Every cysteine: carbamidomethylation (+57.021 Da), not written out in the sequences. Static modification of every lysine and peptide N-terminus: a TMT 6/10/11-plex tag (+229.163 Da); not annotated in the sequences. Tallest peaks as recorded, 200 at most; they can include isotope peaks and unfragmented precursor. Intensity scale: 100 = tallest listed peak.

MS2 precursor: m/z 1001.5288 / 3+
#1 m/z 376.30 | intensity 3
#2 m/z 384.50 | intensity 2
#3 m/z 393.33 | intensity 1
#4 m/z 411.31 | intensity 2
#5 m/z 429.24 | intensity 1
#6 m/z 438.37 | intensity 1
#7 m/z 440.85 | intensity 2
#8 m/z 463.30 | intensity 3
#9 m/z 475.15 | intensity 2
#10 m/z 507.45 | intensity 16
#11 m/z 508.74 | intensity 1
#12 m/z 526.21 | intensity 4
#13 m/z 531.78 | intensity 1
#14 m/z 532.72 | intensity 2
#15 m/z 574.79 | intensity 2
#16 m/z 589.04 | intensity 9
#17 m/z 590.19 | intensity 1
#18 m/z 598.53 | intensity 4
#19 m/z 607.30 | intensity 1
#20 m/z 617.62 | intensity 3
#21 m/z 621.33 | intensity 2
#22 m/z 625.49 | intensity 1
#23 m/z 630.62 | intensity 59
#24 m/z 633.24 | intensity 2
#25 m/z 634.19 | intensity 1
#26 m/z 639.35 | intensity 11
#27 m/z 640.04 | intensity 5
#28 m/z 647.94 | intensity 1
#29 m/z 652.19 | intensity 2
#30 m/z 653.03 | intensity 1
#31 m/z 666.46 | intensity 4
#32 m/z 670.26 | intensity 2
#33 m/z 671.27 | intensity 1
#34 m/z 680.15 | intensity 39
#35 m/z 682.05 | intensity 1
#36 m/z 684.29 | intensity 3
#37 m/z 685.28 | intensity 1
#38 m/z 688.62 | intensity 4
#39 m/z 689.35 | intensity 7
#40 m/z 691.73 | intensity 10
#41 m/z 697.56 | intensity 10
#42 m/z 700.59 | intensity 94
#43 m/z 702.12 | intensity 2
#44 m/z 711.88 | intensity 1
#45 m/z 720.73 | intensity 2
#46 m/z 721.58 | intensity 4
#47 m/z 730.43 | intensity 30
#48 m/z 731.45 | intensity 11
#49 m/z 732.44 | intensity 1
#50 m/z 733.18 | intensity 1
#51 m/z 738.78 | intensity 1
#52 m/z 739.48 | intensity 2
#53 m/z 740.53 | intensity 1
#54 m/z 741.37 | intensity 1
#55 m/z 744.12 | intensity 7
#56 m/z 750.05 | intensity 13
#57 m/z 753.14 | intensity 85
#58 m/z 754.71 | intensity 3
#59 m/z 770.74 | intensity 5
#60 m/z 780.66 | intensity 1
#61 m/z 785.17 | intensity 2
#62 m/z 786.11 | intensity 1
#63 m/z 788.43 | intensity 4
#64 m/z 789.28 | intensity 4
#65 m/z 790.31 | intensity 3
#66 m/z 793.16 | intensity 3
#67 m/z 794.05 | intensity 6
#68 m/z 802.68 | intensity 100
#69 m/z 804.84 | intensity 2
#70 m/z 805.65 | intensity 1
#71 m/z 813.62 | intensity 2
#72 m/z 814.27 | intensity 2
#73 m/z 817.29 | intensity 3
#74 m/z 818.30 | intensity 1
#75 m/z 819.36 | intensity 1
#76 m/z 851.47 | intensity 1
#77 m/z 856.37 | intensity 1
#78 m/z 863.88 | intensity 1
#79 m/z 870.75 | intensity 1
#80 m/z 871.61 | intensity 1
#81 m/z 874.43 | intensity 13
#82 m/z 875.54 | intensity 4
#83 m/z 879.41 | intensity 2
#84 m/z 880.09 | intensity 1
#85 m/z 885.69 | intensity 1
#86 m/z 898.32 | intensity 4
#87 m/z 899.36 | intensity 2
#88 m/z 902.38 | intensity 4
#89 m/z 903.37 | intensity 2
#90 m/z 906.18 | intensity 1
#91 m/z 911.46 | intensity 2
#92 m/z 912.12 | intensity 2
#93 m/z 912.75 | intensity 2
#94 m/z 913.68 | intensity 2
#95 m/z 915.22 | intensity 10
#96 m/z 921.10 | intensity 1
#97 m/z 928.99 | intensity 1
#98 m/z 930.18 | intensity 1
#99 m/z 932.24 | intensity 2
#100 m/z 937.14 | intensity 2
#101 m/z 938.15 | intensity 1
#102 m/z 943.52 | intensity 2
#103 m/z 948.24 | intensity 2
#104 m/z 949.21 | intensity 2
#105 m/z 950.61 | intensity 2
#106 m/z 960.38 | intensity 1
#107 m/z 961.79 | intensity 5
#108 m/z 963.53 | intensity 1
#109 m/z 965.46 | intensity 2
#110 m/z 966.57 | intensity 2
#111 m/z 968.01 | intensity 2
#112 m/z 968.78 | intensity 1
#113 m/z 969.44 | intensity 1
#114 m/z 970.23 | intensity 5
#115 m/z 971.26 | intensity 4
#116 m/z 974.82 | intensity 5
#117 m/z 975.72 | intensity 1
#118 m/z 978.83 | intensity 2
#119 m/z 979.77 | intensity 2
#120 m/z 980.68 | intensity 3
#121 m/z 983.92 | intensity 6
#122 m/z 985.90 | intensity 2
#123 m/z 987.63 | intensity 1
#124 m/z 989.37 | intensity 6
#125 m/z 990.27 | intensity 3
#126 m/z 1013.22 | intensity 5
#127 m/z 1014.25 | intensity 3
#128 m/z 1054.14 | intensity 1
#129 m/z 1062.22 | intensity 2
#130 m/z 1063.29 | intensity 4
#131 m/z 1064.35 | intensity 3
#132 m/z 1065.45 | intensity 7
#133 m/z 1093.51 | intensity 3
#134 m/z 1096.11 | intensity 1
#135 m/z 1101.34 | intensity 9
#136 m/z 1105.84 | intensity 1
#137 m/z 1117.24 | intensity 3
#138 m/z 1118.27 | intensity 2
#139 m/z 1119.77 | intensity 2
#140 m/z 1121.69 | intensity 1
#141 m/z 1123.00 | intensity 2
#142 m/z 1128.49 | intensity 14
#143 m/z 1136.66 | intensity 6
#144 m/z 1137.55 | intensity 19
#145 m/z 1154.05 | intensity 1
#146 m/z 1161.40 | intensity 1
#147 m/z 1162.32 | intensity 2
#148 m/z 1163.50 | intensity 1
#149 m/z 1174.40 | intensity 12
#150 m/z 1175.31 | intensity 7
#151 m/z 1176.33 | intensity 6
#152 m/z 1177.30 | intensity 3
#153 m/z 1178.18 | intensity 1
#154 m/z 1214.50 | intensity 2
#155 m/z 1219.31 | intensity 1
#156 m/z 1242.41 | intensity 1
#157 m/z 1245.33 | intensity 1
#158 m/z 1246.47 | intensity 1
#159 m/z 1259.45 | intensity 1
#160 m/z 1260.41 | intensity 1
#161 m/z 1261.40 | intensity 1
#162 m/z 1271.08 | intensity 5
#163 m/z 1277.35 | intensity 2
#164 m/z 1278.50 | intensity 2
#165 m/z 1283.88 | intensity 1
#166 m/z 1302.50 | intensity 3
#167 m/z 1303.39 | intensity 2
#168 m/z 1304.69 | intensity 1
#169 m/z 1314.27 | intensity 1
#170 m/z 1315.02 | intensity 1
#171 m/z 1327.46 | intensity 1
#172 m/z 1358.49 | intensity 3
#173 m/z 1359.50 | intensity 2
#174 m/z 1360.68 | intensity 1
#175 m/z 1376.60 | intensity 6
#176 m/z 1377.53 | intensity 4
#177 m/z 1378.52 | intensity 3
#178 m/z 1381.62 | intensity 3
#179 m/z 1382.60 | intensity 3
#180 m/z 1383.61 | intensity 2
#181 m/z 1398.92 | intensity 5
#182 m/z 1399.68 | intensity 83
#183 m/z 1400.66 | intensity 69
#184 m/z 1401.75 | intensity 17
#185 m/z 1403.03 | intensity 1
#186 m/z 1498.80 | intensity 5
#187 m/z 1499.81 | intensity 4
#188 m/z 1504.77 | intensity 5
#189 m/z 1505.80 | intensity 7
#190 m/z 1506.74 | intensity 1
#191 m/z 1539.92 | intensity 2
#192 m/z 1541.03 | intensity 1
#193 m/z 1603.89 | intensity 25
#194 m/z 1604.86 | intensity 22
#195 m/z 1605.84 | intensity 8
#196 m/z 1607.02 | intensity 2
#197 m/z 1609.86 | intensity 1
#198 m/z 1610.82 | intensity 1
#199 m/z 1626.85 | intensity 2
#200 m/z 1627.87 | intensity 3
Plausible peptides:
  AHM(ox)VTLDYTVQVPGAGQDGSPGLSK - 0.99
Chemical formula: C125[13C]8H214N32[15N]2O42S; Precursor mass error: +2.0 ppm; Bonds covered: 13 of 24; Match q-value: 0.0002; Species: Homo sapiens; Neutral mass: 3001.565 Da
Fragment assignments: 376.30 y1 | 463.30 y2 | 507.45 b7^2 | 589.04 b8^2 | 639.35 b9^2 | 684.29 b4 | 685.28 b4 M+1 | 691.73 y13-NH3^2 or y13-H2O^2 | 700.59 y13^2 | 730.43 y5 | 731.45 y5 M+1 | 750.05 y14^2 | 753.14 b11^2 | 802.68 b12^2 | 874.43 y7 | 875.54 y7 M+1 | 915.22 b15^2 | 1093.51 b19^2 | 1128.49 b20-NH3^2 or b20-H2O^2 | 1137.55 b20^2 | 1174.40 y10 | 1175.31 y10 M+1 | 1376.60 b10 | 1377.53 b10 M+1 | 1399.68 y13 | 1400.66 y13 M+1 | 1498.80 y14 | 1499.81 y14 M+1 | 1504.77 b11 | 1603.89 b12 | 1604.86 b12 M+1

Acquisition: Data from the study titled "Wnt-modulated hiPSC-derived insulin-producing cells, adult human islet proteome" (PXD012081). Origin (species): Homo sapiens. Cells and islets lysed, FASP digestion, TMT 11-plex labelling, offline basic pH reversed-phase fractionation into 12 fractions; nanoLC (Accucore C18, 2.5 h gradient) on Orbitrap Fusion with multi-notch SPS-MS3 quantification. Conditions of this sample: run type: fraction series; material: hiPSC-derived pancreatic endocrine cells and adult pancreatic islets (mixed in TMT pool); extract: basic pH reversed-phase peptide fraction. Enzyme used for proteolysis: trypsin. Tandem mass spectra were obtained on Orbitrap Fusion by means of CID fragmentation. Expect fragment mass errors of up to 0.5 m/z.